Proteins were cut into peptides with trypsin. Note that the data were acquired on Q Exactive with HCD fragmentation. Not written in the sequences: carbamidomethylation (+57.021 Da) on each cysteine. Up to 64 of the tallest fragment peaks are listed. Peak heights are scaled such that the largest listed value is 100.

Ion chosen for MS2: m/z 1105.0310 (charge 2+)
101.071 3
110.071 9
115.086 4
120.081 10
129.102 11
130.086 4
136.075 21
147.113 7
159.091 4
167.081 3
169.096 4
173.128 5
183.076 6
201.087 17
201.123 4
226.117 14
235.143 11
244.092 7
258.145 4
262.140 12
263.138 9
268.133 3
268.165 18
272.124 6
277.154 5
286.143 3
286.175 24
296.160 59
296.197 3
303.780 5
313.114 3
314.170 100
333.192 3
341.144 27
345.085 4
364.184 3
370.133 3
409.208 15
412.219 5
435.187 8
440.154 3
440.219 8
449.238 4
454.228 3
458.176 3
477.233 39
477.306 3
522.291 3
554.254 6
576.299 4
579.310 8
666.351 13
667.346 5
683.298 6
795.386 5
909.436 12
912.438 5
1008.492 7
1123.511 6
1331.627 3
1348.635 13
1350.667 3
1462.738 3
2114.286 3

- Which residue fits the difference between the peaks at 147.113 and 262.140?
  A gap of 115.027 fits aspartate (D), residue mass 115.027.

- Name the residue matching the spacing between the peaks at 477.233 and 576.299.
  Between the peaks lies a gap of 99.066, matching valine (V), for which the residue mass is 99.068.

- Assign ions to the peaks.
  147.113 y1 +K, 262.140 y2 +D, 409.208 y3 +F, 522.291 y4 +L, 579.310 y5 +G, 666.351 y6 +S, 795.386 y7 +E, 909.436 y8 +N, 1008.492 y9 +V, 1123.511 y10 +D, 1348.635 y12 +PQ, 201.087 b2 +(+42.01)-AS, 314.170 b3 +L, 477.233 b4 +Y, 576.299 b5 +V, 129.102 y1-H2O, 130.086 y1-NH3, 1331.627 y12-NH3, 183.076 b2-H2O, 296.160 b3-H2O, 286.175 a3, 449.238 a4, 173.128 internal SL-CO, 201.123 internal SL, 226.117 internal PQ, 235.143 internal YV-CO, 244.092 internal QD, 258.145 internal SGL, 263.138 internal YV, 272.124 internal VGD, 277.154 internal LY, 341.144 internal PQD, 364.184 internal SLY, 435.187 internal YVGD, 454.228 internal DLPQ, 554.254 internal PQDVN, 683.298 internal PQDVNE, 101.071 Imm-Q, 120.081 Imm-F, 136.075 Imm-Y

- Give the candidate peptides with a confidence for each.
  (+42.01)-ASLYVGDLPQDVNESGLFDK - 90%

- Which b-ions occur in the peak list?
  b2, b3, b4 and b5.

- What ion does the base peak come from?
  The ion b3 accounts for m/z 314.170: the first 3 residues (ASL), charge 1+.

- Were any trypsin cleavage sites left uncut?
  The peptide contains none.